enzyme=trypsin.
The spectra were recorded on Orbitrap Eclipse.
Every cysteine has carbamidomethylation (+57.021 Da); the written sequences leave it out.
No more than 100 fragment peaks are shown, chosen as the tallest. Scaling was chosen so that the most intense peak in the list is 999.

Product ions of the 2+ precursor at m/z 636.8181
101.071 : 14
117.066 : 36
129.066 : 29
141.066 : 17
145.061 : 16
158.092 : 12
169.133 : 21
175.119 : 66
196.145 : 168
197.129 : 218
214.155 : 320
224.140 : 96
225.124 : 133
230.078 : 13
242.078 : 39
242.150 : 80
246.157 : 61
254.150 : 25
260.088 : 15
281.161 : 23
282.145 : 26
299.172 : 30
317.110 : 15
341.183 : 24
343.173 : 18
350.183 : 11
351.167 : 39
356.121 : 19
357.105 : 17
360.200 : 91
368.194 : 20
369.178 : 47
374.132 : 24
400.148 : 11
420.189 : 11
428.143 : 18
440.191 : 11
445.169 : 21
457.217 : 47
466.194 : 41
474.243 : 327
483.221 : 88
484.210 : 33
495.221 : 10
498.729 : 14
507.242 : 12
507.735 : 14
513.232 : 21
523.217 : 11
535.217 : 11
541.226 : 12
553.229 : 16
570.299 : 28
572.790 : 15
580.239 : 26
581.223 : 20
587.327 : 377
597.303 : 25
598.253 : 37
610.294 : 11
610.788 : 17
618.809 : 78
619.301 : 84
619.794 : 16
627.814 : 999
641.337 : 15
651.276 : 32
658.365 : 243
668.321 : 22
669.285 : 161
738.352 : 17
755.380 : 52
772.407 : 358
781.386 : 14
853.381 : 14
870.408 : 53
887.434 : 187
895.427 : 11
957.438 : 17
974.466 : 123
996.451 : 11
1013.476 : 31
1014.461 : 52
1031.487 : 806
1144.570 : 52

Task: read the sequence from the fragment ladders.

For precursor m/z 636.8181 and charge 2+: neutral mass 1271.622 Da.

y ladder (C-terminus first), start = water + proton (19.018):
y1 175.119: +156.101 = R
y2 246.157: +71.038 = A
y3 360.200: +114.043 = N
y4 474.243: +114.043 = N
y5 587.327: +113.084 = L/I
y6 658.365: +71.038 = A
y7 772.407: +114.042 = N
y8 887.434: +115.027 = D
y9 974.466: +87.032 = S
y10 1031.487: +57.021 = G
y11 1144.570: +113.083 = L/I
From the last y ion to the intact peptide (MH+): 128.06 = Q

b series, read from the N-terminus, starting from a proton (1.007):
b2 242.150: +241.143 = possibly L/I + Q
b3 299.172: +57.022 = G

Record: peptide QLGSDNALNNAR, matched; mass 1271.622 Da, calculated. Caveat: nothing in these steps tells L from I.

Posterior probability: 99%
Interpreted peaks:
* 175.12 = y1+
* 246.16 = y2+
* 360.20 = y3+
* 474.24 = y4+
* 587.33 = y5+
* 658.37 = y6+
* 772.41 = y7+
* 887.43 = y8+
* 974.47 = y9+
* 1031.49 = y10+
* 1144.57 = y11+
* 572.79 = y11++
* 242.15 = b2+
* 299.17 = b3+
* 158.09 = y1-NH3+
* 343.17 = y3-NH3+
* 457.22 = y4-NH3+
* 570.30 = y5-NH3+
* 641.34 = y6-NH3+
* 755.38 = y7-NH3+
* 870.41 = y8-NH3+
* 957.44 = y9-NH3+
* 1013.48 = y10-H2O+
* 1014.46 = y10-NH3+
* 507.24 = y10-H2O++
* 507.74 = y10-NH3++
* 224.14 = b2-H2O+
* 225.12 = b2-NH3+
* 281.16 = b3-H2O+
* 282.15 = b3-NH3+
* 368.19 = b4-H2O+
* 369.18 = b4-NH3+
* 483.22 = b5-H2O+
* 484.21 = b5-NH3+
* 598.25 = b6-NH3+
* 669.29 = b7-NH3+
* 781.39 = b8-H2O+
* 895.43 = b9-H2O+
* 101.07 = a1+
* 214.16 = a2+
* 627.81 = precursor-H2O++
* 117.07 = internal GS-CO
* 145.06 = internal GS
* 230.08 = internal DN
* 242.08 = internal GSD-H2O
* 260.09 = internal GSD
* 317.11 = internal SDN
* 374.13 = internal GSDN